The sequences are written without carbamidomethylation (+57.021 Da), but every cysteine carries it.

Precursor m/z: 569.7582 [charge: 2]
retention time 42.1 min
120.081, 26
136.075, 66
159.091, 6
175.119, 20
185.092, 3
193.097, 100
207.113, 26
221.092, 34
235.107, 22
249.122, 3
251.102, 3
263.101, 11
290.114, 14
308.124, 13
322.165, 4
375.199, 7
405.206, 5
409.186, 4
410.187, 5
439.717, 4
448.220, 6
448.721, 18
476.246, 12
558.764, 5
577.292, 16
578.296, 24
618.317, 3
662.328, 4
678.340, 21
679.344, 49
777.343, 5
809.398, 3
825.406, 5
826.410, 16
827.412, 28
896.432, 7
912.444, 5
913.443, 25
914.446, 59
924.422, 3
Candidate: FDVDNGTSAGR
Probability correct: 0.90
Other contenders: none close
PTMs: none; Chemical formula: C46H71N15O19; Precursor error: -2.8 ppm; Intensity explained: 13%; Protein: 3',5'-cyclic-AMP phosphodiesterase 4D (PDE4D, Q08499); Location: 153-163; Protein's organism: Homo sapiens; Observed mass: 1137.502 Da; Order not fixed by the main ion series: F1-D2, N5-G10
Fragment annotation: 175.119 y1 | 662.328 y7 | 777.343 y8 | 263.101 b2 | 235.107 a2 | 120.081 imm. F

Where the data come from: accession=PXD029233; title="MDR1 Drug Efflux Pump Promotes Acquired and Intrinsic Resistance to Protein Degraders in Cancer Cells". Taxon: Homo sapiens. Recorded for this sample: strain: SUM159; material: cancer cells; resistance: MZ1-resistant; extract: total proteome. The protein sample was treated with trypsin for digestion. Precursors were fragmented using HCD.